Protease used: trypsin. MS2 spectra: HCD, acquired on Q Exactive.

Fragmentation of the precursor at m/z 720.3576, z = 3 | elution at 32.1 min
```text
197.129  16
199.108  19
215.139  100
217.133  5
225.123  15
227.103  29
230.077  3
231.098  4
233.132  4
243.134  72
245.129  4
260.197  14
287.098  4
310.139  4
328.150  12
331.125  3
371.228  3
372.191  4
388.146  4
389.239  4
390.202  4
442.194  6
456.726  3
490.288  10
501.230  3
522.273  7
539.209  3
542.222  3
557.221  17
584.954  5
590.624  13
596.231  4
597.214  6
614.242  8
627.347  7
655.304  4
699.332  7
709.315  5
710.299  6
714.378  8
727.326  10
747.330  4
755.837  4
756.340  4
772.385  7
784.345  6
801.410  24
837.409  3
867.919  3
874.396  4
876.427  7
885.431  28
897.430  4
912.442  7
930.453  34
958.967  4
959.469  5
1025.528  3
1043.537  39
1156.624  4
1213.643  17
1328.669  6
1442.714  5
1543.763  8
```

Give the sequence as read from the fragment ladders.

Precursor m/z 720.3576, charge 3+, neutral mass 2158.051 Da.

y ladder, starting at 19.018 for water plus a proton, read from the C-terminus:
y2 260.197: +241.179 = a gap that may be K + L/I (this step gives no order)
y3 389.239: +129.042 = E
y4 490.288: +101.049 = T
y5 627.347: +137.059 = H
y6 714.378: +87.031 = S
y7 801.410: +87.032 = S
y8 930.453: +129.043 = E
y9 1043.537: +113.084 = L/I
y10 1156.624: +113.087 = L/I
y11 1213.643: +57.019 = G
y12 1328.669: +115.026 = D
y13 1442.714: +114.045 = N
y14 1543.763: +101.049 = T
Mass difference, last y ion to MH+: 615.30 = a gap (residues unknown)

Here is the b series, read from the N-terminus and starting from a proton (1.007):
b2 243.134: +242.127 = a gap that may be E + L/I, or K + N (this step gives no order)
b3 390.202: +147.068 = F

From b 390.202, y 1543.763 and the neutral mass: 226.10 = a gap that may be E + P (this step gives no order)

So far the sequence reads [242.127]F[226.10]TNDGLLESSHTE[241.179], with masses in place of the unread parts. L stands for leucine or isoleucine, which have the same mass.

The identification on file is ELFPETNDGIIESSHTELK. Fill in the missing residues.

242.127: EL, 242.127 by calculation
226.10: PE, 226.095 by calculation
241.179: LK, 241.179 by calculation
Its calculated mass is 2158.043 Da, and the precursor gives 2158.051.

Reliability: 99%
Fragment ions:
215.14	a2
243.13	b2
1043.54	y9
930.45	y8
227.10	int PE
885.43	y16(2+)
801.41	y7
199.11	int PE-28
1213.64	y11
557.22	int PETND
225.12	b2-18
260.20	y2
590.62	y16(3+)
328.15	int PET
490.29	y4
1543.76	y14
714.38	y6
614.24	int PETNDG
876.43	y16-18(2+)
699.33	b6-18
772.39	y14(2+)
627.35	y5
522.27	y9(2+)
912.44	y8-18
1328.67	y12
442.19	int PETN
959.47	y17(2+) 13C
1442.71	y13
217.13	int FP-28
372.19	b3-18
389.24	y3
231.10	int ET
958.97	y17(2+)
245.13	int FP
310.14	int PET-18
390.20	b3
388.15	int TNDG
287.10	int NDG
1156.62	y10
331.13	int TND
230.08	int ND
371.23	y3-18
456.73	y8-18(2+)
1025.53	y9-18